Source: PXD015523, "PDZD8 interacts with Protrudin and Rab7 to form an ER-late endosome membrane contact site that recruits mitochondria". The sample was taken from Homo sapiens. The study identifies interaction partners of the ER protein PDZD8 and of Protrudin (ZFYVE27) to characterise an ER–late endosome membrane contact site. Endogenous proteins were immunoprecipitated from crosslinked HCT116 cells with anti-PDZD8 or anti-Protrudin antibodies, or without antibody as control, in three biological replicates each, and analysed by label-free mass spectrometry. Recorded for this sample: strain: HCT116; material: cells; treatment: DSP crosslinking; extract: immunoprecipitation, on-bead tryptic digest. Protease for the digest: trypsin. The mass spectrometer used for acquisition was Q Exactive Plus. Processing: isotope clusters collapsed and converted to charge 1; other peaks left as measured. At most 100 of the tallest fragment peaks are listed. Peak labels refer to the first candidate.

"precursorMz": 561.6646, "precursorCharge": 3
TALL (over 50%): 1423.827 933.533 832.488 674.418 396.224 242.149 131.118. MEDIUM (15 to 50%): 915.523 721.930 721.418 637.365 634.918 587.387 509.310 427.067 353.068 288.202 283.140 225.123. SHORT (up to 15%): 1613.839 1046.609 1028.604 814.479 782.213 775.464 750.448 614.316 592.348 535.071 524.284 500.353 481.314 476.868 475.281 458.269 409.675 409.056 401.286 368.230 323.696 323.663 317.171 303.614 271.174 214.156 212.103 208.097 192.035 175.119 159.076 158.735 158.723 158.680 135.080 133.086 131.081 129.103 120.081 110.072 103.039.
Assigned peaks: [(131.081, "internal-TG-CO"), (159.076, "internal-TG"), (175.119, "y1"), (212.103, "internal-PGG"), (214.156, "a2"), (225.123, "b2-NH3"), (242.149, "b2"), (271.174, "y2-NH3"), (283.140, "internal-QPG"), (288.202, "y2"), (368.230, "a4"), (396.224, "b4"), (401.286, "y3"), (458.269, "y9-H2O^2"), (500.353, "y4"), (509.310, "internal-PGGALL"), (524.284, "b6"), (587.387, "y5"), (637.365, "b7"), (674.418, "y6"), (721.418, "y15^2"), (750.448, "b8"), (775.464, "y7"), (814.479, "y8-H2O"), (832.488, "y8"), (915.523, "y9-H2O"), (933.533, "y9"), (1028.604, "y10-H2O"), (1046.609, "y10"), (1423.827, "y15-H2O")]
Candidate peptides:
1. LQPGGALLTGTSSVLLR [secure, 99%]
Mods: none
Chemical formula: C74H131N21O23
Mass error: -0.4 ppm
Explained intensity: 73%
Bond coverage: 13 of 16
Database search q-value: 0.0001
Precursor neutral mass: 1681.972 Da
Residues the ladder does not order: L1-Q2, P3-G4, G5-A6